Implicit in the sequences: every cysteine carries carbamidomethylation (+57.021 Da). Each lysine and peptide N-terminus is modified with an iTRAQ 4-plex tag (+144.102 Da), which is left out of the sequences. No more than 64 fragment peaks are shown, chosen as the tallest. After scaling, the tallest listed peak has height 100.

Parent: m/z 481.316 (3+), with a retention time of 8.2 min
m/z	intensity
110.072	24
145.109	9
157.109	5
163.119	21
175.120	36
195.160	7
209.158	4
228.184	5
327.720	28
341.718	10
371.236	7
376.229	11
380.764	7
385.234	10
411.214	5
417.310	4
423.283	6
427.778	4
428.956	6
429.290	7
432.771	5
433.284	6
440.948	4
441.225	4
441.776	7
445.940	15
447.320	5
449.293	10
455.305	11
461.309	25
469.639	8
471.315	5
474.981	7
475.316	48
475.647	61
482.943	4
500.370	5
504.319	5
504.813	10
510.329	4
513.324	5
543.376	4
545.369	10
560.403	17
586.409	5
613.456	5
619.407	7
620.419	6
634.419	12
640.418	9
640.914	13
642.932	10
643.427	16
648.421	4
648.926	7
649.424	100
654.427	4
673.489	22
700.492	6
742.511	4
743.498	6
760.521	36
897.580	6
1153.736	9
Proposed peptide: KQHSLLKR (confidence 0.99)
Explained intensity: 51%
Bond coverage: 7 of 7
Source protein: Small ribosomal subunit protein uS19 (RPS15, P62841)
Matched peaks:
110.072	24	imm H
145.109	9	cleaved tag
157.109	5	y1-H2O
163.119	21	unassigned
175.120	36	y1
195.160	7	unassigned
209.158	4	b1^2
228.184	5	unassigned
327.720	28	unassigned
341.718	10	b3^2
371.236	7	unassigned
376.229	11	b4-H2O^2
380.764	7	y5^2
385.234	10	b4^2
411.214	5	unassigned
417.310	4	b1
423.283	6	unassigned
427.778	4	unassigned
428.956	6	unassigned
429.290	7	unassigned
432.771	5	b5-H2O^2
433.284	6	unassigned
440.948	4	unassigned
441.225	4	unassigned
441.776	7	b5^2
445.940	15	unassigned
447.320	5	y2
449.293	10	y6^2
455.305	11	unassigned
461.309	25	unassigned
469.639	8	unassigned
471.315	5	unassigned
474.981	7	unassigned
475.316	48	prec-H2O^3
475.647	61	prec-NH3^3
482.943	4	unassigned
500.370	5	unassigned
504.319	5	y7-H2O^2
504.813	10	y7-NH3^2
510.329	4	unassigned
513.324	5	y7^2
543.376	4	y3-NH3
545.369	10	b2
560.403	17	y3
586.409	5	internal-SLLK
613.456	5	unassigned
619.407	7	unassigned
620.419	6	unassigned
634.419	12	b7^2
640.418	9	unassigned
640.914	13	unassigned
642.932	10	unassigned
643.427	16	unassigned
648.421	4	unassigned
648.926	7	unassigned
649.424	100	unassigned
654.427	4	a3
673.489	22	y4
700.492	6	unassigned
742.511	4	y5-H2O
743.498	6	y5-NH3
760.521	36	y5
897.580	6	y6
1153.736	9	unassigned

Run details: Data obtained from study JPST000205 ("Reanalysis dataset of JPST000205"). Taxon: Homo sapiens. iTRAQ 4-plex labelled peptides from HCT116 clones, SCX fractionation, reversed-phase LC-MS/MS on LTQ Orbitrap Velos with HCD (and CID) fragmentation. Conditions of this sample: strain: HCT116; material: cells; health: colorectal cancer; itraq mix: metastatic clone (116, 117) vs non-metastatic parent clone (114, 115). Proteolysis was carried out with trypsin. Acquired on LTQ Orbitrap Velos.